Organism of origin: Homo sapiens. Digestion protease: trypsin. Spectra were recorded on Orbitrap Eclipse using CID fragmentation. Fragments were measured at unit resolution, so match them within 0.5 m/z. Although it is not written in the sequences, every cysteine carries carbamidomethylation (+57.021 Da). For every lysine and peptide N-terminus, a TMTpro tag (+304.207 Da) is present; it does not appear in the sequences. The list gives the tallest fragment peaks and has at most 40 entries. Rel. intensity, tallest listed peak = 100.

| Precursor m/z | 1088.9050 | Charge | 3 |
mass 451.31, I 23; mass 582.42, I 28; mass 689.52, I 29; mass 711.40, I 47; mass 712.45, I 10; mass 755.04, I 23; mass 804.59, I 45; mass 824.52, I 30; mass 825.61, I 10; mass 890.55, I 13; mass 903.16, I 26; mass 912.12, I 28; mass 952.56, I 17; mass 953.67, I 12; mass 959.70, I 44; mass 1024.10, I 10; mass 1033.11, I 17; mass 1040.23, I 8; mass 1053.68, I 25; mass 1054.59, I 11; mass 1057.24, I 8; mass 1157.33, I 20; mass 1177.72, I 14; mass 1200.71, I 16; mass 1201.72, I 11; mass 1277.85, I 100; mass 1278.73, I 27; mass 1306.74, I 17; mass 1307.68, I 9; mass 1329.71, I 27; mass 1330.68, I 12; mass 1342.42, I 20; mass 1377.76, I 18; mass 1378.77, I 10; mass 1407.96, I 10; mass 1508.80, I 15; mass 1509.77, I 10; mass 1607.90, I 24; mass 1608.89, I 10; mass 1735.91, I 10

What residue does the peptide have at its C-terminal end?
K (lysine).

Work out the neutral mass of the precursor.
Take the m/z, subtract 1.00728, multiply what remains by 3, and you get 3263.693 Da.

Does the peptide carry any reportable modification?
No modifications to list.

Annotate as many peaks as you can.
451.31 = y1, 582.42 = y2, 689.52 = b10++, 711.40 = y3, 712.45 = y3 isotope, 755.04 = b11++, 804.59 = b12++, 824.52 = y4, 825.61 = y4 isotope, 890.55 = b5, 903.16 = b14-H2O++, 912.12 = b14++, 952.56 = y5, 953.67 = y5 isotope, 959.70 = b15-H2O++, 1024.10 = b16-H2O++, 1033.11 = b16++, 1053.68 = y6, 1054.59 = y6 isotope, 1157.33 = b18++, 1177.72 = b8, 1200.71 = y7, 1201.72 = y7 isotope, 1277.85 = b20++, 1306.74 = b9, 1307.68 = b9 isotope, 1329.71 = y8, 1330.68 = y8 isotope, 1342.42 = b21++, 1377.76 = b10, 1378.77 = b10 isotope, 1407.96 = b22++, 1508.80 = b11, 1509.77 = b11 isotope, 1607.90 = b12, 1608.89 = b12 isotope, 1735.91 = b13

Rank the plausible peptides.
TENQISSLEAMVQSIEFTQIEMK (confidence 99%)